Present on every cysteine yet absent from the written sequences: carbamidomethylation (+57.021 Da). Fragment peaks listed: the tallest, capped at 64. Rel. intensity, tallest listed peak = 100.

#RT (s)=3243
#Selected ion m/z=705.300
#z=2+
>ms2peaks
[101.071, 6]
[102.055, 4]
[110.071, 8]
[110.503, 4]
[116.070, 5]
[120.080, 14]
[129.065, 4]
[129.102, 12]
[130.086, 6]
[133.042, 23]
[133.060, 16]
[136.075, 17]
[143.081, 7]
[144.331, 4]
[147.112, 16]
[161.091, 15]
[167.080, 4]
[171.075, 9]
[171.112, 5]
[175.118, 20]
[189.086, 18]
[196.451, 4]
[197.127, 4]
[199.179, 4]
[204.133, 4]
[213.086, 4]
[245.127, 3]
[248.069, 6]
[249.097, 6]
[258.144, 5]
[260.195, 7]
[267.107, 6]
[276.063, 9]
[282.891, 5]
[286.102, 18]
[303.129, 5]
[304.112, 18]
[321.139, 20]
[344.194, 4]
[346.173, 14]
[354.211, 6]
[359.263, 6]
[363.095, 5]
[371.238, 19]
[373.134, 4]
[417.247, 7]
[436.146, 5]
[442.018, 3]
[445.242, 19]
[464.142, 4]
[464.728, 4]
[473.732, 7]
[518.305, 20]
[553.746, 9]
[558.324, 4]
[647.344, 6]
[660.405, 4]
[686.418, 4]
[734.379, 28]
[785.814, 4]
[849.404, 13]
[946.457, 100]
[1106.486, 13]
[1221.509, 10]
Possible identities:
* TSDCPDSEFPVR, 90%
Formula: C58H88N16O23S | Theoretical neutral mass: 1408.5929 Da | Bond coverage: 9 of 11 | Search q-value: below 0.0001 | Species: Sparus aurata | Precursor neutral mass: 1408.585 Da
Fragment ions:
102.055: E immonium
120.080: F immonium
133.042: C(cam) immonium
161.091: a2
171.075: b2-H2O
175.118: y1
189.086: b2
197.127: int. PV
213.086: int. PD
245.127: int. FP
248.069: int. DC-CO
276.063: int. DC
286.102: b3-H2O
304.112: b3
344.194: int. FPV
354.211: y3-NH3
363.095: int. SDC
371.238: y3
436.146: a4
464.142: b4
464.728: y8-H2O++
473.732: y8++
518.305: y4
553.746: y9++
647.344: y5
734.379: y6
849.404: y7
946.457: y8
1106.486: y9
1221.509: y10

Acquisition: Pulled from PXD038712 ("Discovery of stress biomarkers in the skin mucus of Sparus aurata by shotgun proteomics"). The sample was prepared from Sparus aurata. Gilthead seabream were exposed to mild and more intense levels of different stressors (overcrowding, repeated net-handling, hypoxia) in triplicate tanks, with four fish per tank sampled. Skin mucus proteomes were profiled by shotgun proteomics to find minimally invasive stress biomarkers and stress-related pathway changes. Sample details: material: skin mucus; treatment: repeated net-handling. The peptides result from digestion with trypsin. Measurements were performed with Q Exactive as the instrument.